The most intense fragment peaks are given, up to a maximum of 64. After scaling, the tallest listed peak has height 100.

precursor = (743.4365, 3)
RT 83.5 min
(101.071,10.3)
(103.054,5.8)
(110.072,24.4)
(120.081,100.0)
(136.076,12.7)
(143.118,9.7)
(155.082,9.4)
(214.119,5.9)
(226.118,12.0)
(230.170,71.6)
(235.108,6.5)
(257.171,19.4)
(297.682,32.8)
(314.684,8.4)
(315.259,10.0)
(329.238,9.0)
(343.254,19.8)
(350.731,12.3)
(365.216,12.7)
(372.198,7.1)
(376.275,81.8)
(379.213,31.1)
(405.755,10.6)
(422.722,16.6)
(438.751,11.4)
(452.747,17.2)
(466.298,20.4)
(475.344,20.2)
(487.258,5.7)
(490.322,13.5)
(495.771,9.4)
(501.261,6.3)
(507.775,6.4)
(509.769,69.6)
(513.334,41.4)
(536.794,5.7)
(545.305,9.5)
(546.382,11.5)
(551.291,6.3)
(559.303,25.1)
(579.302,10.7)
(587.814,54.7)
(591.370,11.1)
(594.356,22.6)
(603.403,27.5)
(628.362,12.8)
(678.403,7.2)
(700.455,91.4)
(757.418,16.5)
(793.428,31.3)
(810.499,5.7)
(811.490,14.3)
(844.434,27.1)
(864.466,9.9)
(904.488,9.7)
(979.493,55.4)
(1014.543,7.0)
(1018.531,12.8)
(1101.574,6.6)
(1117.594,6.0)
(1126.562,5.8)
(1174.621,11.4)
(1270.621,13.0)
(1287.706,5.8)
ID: [TMT6plex]-VHQYFNVGLIQPGAVK[TMT6plex] (confidence 0.99)
Molecular formula: C99[13C]8H168N24[15N]2O25; Calculated monoisotopic mass: 2227.2883 Da; Precursor error: -0.3 ppm; Backbone bonds with an ion: 14 of 15; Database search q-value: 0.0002; Organism: Bos taurus; Residues whose order the peaks leave open: I10-Q11
Fragment ions: 101.071 -> imm. Q, 110.072 -> imm. H, 120.081 -> imm. F, 136.076 -> imm. Y, 155.082 -> int. PG, 214.119 -> int. NV, 226.118 -> int. QP, 230.170 -> whole tag, 297.682 -> b3^2, 329.238 -> b1, 350.731 -> y5^2, 376.275 -> y1, 379.213 -> b4^2, 452.747 -> b5^2, 466.298 -> b2, 475.344 -> y2, 501.261 -> b6-17^2, 509.769 -> b6^2, 546.382 -> y3, 559.303 -> b7^2, 579.302 -> b8-17^2, 587.814 -> b8^2, 594.356 -> b3, 603.403 -> y4, 700.455 -> y5, 757.418 -> b4, 811.490 -> y6-17, 904.488 -> b5, 1018.531 -> b6, 1117.594 -> b7, 1174.621 -> b8, 1287.706 -> b9
Apparently also in the isolation window: [TMT6plex]-IFTSDADFSGITDDHK[TMT6plex]/3 at m/z 743.05, with 490.322 -> b2, 513.334 -> y2, 591.370 -> b3, 628.362 -> y3, 678.403 -> b4, 793.428 -> b5, 844.434 -> y5, 864.466 -> b6, 979.493 -> b7, 1014.543 -> y7, 1101.574 -> y8, 1126.562 -> b8, 1270.621 -> b10

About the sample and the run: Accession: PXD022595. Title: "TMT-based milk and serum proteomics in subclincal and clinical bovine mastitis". The sample under study is from Bos taurus. Cleaved with trypsin. Acquired on Q Exactive.